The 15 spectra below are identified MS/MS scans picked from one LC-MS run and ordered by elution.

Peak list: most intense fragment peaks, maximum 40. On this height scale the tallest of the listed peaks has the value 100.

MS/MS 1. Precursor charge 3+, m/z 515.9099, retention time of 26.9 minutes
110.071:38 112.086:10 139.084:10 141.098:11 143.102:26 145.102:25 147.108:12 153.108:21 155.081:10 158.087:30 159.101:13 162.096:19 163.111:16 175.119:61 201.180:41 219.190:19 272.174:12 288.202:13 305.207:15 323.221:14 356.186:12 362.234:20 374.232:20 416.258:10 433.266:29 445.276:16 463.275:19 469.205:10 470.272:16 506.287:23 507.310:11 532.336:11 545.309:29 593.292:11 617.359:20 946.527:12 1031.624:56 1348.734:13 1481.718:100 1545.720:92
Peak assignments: 175.119 (y1 +R); 288.202 (y2 +I); 416.258 (y3 +Q); 545.309 (y4 +E); 593.292 (b2-NH3); 1545.720 (parent); 112.086 (immonium R-NH3)
Best candidate: [+304.2054]-C[+45.9877]REM[+15.9949]DEQIR, probability 0.90
Mods: an iTRAQ 8-plex tag on the N-terminus, methylthio (MMTS) blocking on C1 and oxidation on M4; Chemical formula: C53[13C]7H104N19[15N]O21S3; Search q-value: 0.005; Neutral mass: 1544.708 Da

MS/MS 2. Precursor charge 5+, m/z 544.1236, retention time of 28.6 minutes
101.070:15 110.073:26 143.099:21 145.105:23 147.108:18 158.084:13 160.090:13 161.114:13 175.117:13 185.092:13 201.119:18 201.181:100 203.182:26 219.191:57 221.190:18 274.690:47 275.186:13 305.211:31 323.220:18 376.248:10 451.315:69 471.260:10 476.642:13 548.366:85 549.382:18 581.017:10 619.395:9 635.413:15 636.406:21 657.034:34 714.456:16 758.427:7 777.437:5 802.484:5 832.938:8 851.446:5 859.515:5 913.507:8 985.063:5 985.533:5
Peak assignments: 451.315 (y1 +K[+304.2054]); 548.366 (y2 +P); 274.690 (y2++); 635.413 (y3 +S); 714.456 (b4++); 476.642 (b4+++); 985.063 (b9++); 657.034 (b9+++); 101.070 (immonium Q)
Best candidate: [+304.2054]-K[+304.2054]K[+304.2054]EEPSQNDISPK[+304.2054], probability 0.90
Mods: an iTRAQ 8-plex tag on the N-terminus, an iTRAQ 8-plex tag on K1, an iTRAQ 8-plex tag on K2 and an iTRAQ 8-plex tag on K13; Chemical formula: C91[13C]28H202N30[15N]4O36; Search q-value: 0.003; Neutral mass: 2715.582 Da

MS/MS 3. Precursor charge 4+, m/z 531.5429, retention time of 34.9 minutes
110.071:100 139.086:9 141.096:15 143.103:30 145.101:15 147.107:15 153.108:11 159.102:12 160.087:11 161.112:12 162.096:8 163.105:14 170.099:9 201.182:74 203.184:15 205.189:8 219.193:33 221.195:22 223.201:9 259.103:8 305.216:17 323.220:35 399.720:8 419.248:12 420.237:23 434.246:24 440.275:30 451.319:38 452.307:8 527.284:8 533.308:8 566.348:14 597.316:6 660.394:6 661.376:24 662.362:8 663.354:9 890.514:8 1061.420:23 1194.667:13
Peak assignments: 451.319 (y1 +K[+304.2054]); 1194.667 (y8); 663.354 (y9++ +M); 434.246 (b1 +[+304.2054]-E); 661.376 (b3 +LN); 399.720 (b4++ +H); 527.284 (parent-NH3++++); 110.071 (immonium H)
Best candidate: [+304.2054]-ELNHMLSDTGNRK[+304.2054], probability 0.90
Mods: an iTRAQ 8-plex tag on the N-terminus and an iTRAQ 8-plex tag on K13; Chemical formula: C75[13C]14H151N27[15N]2O28S; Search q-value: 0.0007; Neutral mass: 2122.142 Da

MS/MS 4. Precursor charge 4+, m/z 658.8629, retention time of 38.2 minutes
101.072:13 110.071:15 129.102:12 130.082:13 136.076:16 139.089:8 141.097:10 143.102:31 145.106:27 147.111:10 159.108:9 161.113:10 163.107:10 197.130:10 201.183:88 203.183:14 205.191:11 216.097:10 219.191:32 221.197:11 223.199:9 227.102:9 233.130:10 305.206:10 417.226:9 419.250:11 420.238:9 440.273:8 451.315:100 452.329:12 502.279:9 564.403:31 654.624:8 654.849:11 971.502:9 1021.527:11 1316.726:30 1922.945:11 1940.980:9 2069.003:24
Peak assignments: 451.315 (y1 +K[+304.2054]); 564.403 (y2 +L); 419.250 (b1 +[+304.2054]-N); 417.226 (b4++ +REE); 502.279 (b6++ +LG); 1940.980 (b14); 654.849 (y9-H2O++); 1922.945 (b14-H2O); 1316.726 (parent++); 101.072 (immonium Q); 136.076 (immonium Y)
Best candidate: [+304.2054]-NREELGFRPEYSASQLK[+304.2054], probability 0.90
Mods: an iTRAQ 8-plex tag on the N-terminus and an iTRAQ 8-plex tag on K17; Chemical formula: C102[13C]14H186N32[15N]2O35; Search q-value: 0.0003; Neutral mass: 2631.422 Da

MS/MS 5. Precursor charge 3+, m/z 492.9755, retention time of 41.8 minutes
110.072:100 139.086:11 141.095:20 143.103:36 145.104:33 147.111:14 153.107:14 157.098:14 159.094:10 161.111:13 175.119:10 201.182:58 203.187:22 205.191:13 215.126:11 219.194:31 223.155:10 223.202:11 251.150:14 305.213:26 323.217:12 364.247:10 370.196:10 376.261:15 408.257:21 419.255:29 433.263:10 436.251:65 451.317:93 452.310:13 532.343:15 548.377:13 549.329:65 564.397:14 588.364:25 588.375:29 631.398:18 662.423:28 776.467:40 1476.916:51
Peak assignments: 451.317 (y1 +K[+304.2054]); 588.375 (y2 +H); 408.257 (y4++ +NL); 436.251 (b1 +[+304.2054]-M); 549.329 (b2 +L); 662.423 (b3 +L); 776.467 (b4 +N); 1476.916 (parent); 223.155 (int(LH-CO)); 251.150 (int(LH)); 110.072 (immonium H); 305.213 (intact tag)
Best candidate: [+304.2054]-MLLNLHK[+304.2054], probability 0.99
Mods: an iTRAQ 8-plex tag on the N-terminus and an iTRAQ 8-plex tag on K7; Chemical formula: C53[13C]14H117N17[15N]2O15S; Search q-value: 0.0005; Neutral mass: 1475.905 Da

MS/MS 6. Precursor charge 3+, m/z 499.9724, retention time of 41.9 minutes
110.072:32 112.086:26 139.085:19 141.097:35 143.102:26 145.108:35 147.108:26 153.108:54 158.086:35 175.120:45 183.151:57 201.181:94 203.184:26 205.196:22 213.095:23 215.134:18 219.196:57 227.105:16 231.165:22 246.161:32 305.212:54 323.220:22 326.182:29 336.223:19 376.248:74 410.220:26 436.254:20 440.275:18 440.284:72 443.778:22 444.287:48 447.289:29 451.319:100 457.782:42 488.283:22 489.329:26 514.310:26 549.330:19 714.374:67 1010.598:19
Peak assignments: 175.120 (y1 +R); 246.161 (y2 +A); 488.283 (y4 +LE); 714.374 (y6 +PE); 231.165 (b1++ +[+304.2054]-R); 336.223 (b3++ +IP); 112.086 (immonium R-NH3); 305.212 (intact tag)
Best candidate: [+304.2054]-RIPIPELEAR, probability 0.90
Mods: an iTRAQ 8-plex tag on the N-terminus; Chemical formula: C60[13C]7H116N19[15N]O18; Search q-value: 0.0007; Neutral mass: 1496.895 Da

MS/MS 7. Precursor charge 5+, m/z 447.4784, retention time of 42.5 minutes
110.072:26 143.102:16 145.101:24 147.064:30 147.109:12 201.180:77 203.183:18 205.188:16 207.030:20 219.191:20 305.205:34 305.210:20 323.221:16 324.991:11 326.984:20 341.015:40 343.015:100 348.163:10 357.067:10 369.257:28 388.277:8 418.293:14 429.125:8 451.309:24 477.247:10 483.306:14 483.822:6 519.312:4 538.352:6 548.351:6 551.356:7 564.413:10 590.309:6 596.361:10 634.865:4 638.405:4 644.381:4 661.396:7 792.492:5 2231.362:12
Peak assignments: 564.413 (y2 +IK[+304.2054]); 369.257 (b1++ +[+304.2054]-K[+304.2054]); 483.306 (b3++ +LD); 596.361 (b5++ +PE); 644.381 (b6-NH3++); 110.072 (immonium H); 305.210 (intact tag)
Best candidate: [+304.2054]-K[+304.2054]LDPELHLDIK[+304.2054], probability 0.90
Mods: an iTRAQ 8-plex tag on the N-terminus, an iTRAQ 8-plex tag on K1 and an iTRAQ 8-plex tag on K11; Chemical formula: C81[13C]21H173N24[15N]3O27; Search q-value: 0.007; Neutral mass: 2232.356 Da

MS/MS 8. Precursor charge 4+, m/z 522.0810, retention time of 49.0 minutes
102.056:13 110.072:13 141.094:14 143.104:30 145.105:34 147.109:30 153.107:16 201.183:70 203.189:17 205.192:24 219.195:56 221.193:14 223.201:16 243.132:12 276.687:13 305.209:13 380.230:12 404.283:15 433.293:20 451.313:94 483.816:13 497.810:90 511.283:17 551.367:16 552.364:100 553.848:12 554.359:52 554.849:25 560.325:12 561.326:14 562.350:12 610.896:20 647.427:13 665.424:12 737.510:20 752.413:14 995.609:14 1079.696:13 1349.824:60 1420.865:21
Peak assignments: 451.313 (y1 +K[+304.2054]); 552.364 (y2 +T); 276.687 (y2++); 737.510 (b1 +[+304.2054]-K[+304.2054]); 433.293 (b2++ +Q); 497.810 (b3++ +E); 554.359 (b4++ +L); 610.896 (b5++ +L); 1349.824 (b6 +E); 1420.865 (b7 +A); 243.132 (int(EL)); 102.056 (immonium E)
Best candidate: [+304.2054]-K[+304.2054]QELLEALTK[+304.2054], probability 0.99
Mods: an iTRAQ 8-plex tag on the N-terminus, an iTRAQ 8-plex tag on K1 and an iTRAQ 8-plex tag on K10; Chemical formula: C73[13C]21H165N22[15N]3O26; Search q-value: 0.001; Neutral mass: 2084.295 Da

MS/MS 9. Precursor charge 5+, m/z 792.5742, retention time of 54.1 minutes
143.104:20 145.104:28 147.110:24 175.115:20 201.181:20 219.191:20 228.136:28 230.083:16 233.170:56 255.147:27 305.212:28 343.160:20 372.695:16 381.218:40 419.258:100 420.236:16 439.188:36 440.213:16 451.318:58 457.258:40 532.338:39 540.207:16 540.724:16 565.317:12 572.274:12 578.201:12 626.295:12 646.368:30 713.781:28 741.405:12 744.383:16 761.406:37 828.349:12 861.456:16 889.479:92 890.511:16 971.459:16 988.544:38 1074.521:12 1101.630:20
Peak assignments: 457.258 (y4); 572.274 (y5 +D); 439.188 (y7++ +C[+45.9877]R); 713.781 (y12++); 828.349 (y21+++); 419.258 (b1 +[+304.2054]-N); 532.338 (b2 +L); 761.406 (b4 +ND); 889.479 (b5 +Q); 988.544 (b6 +V); 1101.630 (b7 +L); 255.147 (y2-NH3); 744.383 (b4-NH3); 228.136 (int(LN)); 343.160 (int(LND)); 305.212 (intact tag)
Best candidate: [+304.2054]-NLNDQVLFIDQGNRPLFEDMTDSDC[+45.9877]RDNAPR, probability 0.90
Mods: an iTRAQ 8-plex tag on the N-terminus and methylthio (MMTS) blocking on C25; Chemical formula: C158[13C]7H260N49[15N]O57S3; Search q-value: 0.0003; Neutral mass: 3957.835 Da

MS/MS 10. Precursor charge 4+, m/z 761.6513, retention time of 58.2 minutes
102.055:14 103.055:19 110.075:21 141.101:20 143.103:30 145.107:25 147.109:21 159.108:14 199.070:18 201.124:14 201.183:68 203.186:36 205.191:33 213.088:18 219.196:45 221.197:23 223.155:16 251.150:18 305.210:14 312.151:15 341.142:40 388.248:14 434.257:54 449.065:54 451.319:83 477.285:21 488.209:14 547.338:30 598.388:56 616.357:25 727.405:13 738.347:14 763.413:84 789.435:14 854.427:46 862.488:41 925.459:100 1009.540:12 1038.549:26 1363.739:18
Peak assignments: 451.319 (y1 +K[+304.2054]); 598.388 (y2 +F); 434.257 (b1 +[+304.2054]-E); 547.338 (b2 +I); 763.413 (b4 +SE); 862.488 (b5 +V); 1009.540 (b6 +F); 616.357 (b3-H2O); 102.055 (immonium E)
Best candidate: [+304.2054]-EISEVFPDQFIHLGGDEVEFK[+304.2054], probability 0.90
Mods: an iTRAQ 8-plex tag on the N-terminus and an iTRAQ 8-plex tag on K21; Chemical formula: C126[13C]14H211N31[15N]2O42; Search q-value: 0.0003; Neutral mass: 3042.576 Da

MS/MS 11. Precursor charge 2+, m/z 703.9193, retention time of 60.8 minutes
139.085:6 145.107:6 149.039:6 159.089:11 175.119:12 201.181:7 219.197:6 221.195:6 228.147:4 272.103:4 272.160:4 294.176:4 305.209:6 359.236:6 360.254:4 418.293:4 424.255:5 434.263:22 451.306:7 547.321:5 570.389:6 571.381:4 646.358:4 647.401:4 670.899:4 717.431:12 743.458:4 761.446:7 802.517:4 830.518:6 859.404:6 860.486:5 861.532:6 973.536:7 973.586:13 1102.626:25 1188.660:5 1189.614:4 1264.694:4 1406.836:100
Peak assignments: 175.119 (y1 +R); 359.236 (y3 +AI); 761.446 (y7); 860.486 (y8 +V); 973.586 (y9 +L); 434.263 (b1 +[+304.2054]-E); 717.431 (b4 +LVA); 830.518 (b5 +L); 1406.836 (parent); 272.160 (int(SAI)); 305.209 (intact tag)
Best candidate: [+304.2054]-ELVALMSAIR, probability 0.99
Mods: an iTRAQ 8-plex tag on the N-terminus; Chemical formula: C55[13C]7H111N16[15N]O17S; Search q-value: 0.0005; Neutral mass: 1405.824 Da

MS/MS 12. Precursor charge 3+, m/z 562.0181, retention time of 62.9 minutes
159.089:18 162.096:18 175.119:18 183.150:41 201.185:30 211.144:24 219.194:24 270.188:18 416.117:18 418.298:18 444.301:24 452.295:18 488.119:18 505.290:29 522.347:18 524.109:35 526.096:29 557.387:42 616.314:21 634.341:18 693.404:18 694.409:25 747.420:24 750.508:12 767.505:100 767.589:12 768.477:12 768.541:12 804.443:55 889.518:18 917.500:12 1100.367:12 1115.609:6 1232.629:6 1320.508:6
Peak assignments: 175.119 (y1 +R); 444.301 (y4 +GVL); 557.387 (y5 +L); 767.505 (y7 +PI); 505.290 (b2 +[+304.2054]-AE); 634.341 (b3 +E); 747.420 (b4 +L); 804.443 (b5 +G); 616.314 (b3-H2O); 183.150 (int(LP-CO)); 211.144 (int(LP))
Best candidate: [+304.2054]-AEELGLPILGVLR, probability 0.90
Mods: an iTRAQ 8-plex tag on the N-terminus; Chemical formula: C70[13C]7H134N19[15N]O21; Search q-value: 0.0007; Neutral mass: 1683.032 Da

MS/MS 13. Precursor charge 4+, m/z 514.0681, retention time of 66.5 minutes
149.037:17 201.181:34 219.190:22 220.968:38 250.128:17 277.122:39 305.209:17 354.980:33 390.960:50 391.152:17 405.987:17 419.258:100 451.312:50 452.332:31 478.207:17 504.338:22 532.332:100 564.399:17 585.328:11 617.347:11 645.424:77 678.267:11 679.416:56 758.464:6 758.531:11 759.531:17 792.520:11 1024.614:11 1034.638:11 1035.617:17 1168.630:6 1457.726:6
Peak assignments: 451.312 (y1 +K[+304.2054]); 564.399 (y2 +L); 679.416 (y3 +D); 792.520 (y4 +I); 419.258 (b1 +[+304.2054]-N); 532.332 (b2 +L); 645.424 (b3 +L); 1034.638 (b6 +IFE); 504.338 (a2)
Best candidate: [+304.2054]-NLLIFENLIDLK[+304.2054], probability 0.99
Mods: an iTRAQ 8-plex tag on the N-terminus and an iTRAQ 8-plex tag on K12; Chemical formula: C82[13C]14H161N21[15N]2O25; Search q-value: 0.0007; Neutral mass: 2052.243 Da

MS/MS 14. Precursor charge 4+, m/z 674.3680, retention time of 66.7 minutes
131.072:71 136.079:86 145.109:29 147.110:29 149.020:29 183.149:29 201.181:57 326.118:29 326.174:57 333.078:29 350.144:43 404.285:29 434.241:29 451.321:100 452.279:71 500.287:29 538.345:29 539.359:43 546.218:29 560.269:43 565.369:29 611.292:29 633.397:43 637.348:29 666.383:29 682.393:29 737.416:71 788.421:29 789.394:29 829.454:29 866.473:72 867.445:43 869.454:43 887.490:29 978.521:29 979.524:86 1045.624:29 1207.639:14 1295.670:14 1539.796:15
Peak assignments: 451.321 (y1 +K[+304.2054]); 538.345 (y2 +S); 452.279 (b1 +[+304.2054]-F); 565.369 (b2 +L); 737.416 (b4 +DG); 866.473 (b5 +E); 979.524 (b6 +L); 326.174 (int(PLD)); 560.269 (int(PLDSF))
Best candidate: [+304.2054]-FLDGELPLDSFIDVYQSK[+304.2054], probability 0.90
Mods: an iTRAQ 8-plex tag on the N-terminus and an iTRAQ 8-plex tag on K18; Chemical formula: C111[13C]14H192N26[15N]2O37; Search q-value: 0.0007; Neutral mass: 2693.443 Da

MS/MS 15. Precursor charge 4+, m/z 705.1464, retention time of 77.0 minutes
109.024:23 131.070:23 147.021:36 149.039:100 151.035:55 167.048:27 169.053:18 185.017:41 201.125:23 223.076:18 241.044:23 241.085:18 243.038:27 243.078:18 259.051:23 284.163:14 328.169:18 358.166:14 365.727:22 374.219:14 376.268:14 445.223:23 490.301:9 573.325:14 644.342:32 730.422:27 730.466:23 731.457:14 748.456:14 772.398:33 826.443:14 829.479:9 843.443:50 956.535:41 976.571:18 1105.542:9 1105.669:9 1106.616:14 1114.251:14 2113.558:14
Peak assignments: 374.219 (y3 +QAR); 644.342 (y6 +AQA); 843.443 (y8 +AQ); 956.535 (y9 +L); 748.456 (b5); 976.571 (b7 +VE); 358.166 (int(VEE))
Best candidate: [+304.2054]-AGTLTVEELGATLTSLLAQAQAQAR, probability 0.90
Mods: an iTRAQ 8-plex tag on the N-terminus; Chemical formula: C114[13C]7H209N34[15N]O41; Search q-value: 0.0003; Neutral mass: 2816.556 Da

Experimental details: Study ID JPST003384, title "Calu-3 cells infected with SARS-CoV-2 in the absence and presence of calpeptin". Sample species: Homo sapiens. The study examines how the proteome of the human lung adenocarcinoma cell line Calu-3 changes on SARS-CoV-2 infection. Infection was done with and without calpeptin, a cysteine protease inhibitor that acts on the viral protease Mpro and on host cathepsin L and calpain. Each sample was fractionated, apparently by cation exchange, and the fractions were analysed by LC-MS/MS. Experimental condition: strain: Calu-3; material: cells. Proteolysis: trypsin. MS instrument: TripleTOF 5600.